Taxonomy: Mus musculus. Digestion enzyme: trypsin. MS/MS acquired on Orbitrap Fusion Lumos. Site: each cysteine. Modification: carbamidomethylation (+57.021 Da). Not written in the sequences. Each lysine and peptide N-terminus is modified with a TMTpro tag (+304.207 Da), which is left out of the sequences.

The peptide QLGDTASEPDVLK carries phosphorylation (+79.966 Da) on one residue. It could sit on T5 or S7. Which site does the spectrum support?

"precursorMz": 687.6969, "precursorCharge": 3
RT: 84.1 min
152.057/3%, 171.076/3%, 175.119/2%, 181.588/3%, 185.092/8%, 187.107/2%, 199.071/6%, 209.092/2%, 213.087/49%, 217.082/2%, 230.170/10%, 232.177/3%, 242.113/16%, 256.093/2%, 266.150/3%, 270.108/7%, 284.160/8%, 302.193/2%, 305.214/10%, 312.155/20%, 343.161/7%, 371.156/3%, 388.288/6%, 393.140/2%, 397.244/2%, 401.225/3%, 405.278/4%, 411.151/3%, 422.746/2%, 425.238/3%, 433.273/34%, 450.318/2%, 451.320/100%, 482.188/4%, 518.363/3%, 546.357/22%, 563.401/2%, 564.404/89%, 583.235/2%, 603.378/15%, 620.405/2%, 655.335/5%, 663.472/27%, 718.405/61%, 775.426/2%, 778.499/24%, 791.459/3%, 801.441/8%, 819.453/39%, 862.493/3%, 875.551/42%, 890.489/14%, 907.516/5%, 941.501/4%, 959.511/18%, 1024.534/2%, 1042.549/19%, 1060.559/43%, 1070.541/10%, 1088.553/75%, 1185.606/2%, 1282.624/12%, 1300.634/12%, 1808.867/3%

Compatible with b(5) at 819.453 and b(6) at 890.489: S7. Not compatible: T5. The modification is located at S7, i.e. QLGDTAS(ph)EPDVLK.

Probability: 99%
What each peak is:
451.320 → y(1)
564.404 → y(2)
1088.553 → b(8)-H3PO4
718.405 → b(4)
213.087 → internal PD
875.551 → y(5)
819.453 → b(5)
433.273 → b(1)
663.472 → y(3)
778.499 → y(4)
546.357 → b(2)
312.155 → internal PDV
959.511 → b(7)-H3PO4
603.378 → b(3)
890.489 → b(6)
1300.634 → b(10)-H3PO4
305.214 → whole tag
801.441 → b(5)-H2O
185.092 → internal PD-CO
199.071 → internal DT-H2O
405.278 → a(1)
425.238 → internal PDVL
791.459 → a(5)
862.493 → a(6)
518.363 → a(2)
1185.606 → b(9)-H3PO4
217.082 → internal DT